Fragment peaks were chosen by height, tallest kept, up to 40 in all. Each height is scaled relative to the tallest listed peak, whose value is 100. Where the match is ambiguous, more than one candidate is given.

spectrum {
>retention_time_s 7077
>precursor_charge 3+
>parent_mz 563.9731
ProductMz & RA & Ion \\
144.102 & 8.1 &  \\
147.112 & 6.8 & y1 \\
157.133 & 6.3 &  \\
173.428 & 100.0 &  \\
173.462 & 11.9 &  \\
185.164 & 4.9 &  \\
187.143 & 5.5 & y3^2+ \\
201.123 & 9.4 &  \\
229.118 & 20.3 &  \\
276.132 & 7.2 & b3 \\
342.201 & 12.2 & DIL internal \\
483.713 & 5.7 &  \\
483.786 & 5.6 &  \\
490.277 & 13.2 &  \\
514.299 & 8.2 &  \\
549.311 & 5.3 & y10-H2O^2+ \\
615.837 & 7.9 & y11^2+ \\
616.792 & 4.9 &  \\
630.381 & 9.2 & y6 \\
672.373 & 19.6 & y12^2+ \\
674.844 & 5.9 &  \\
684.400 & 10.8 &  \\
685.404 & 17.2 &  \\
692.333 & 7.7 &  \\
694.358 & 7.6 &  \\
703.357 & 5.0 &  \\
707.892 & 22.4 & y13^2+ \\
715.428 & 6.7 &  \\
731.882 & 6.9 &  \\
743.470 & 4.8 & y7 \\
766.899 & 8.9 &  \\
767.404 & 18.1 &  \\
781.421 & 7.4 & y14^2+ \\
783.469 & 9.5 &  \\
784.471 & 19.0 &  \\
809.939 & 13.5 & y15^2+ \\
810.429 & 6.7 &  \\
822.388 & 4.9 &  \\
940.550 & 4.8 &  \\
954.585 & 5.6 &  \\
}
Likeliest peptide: AGFAIDEDKLAADILK [99%]
Elemental formula: C76H124N18O25; Calculated monoisotopic mass: 1688.8985 Da; Precursor mass error: -0.6 ppm; Matched intensity: 26%; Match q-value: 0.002; Protein's organism: [Clostridium] asparagiforme; Precursor neutral mass: 1688.897 Da; Residues whose order the peaks leave open: D6-K9, A11-D13

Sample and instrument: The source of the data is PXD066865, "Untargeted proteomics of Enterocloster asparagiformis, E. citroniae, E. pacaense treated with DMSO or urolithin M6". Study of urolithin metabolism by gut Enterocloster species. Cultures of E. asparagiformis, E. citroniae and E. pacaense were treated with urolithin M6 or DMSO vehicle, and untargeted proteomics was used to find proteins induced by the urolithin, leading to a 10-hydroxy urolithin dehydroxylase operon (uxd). Sample conditions: material: cell lysate; treatment: vehicle (DMSO); time: 4 h. enzyme=trypsin. Note that the instrument was Orbitrap Fusion.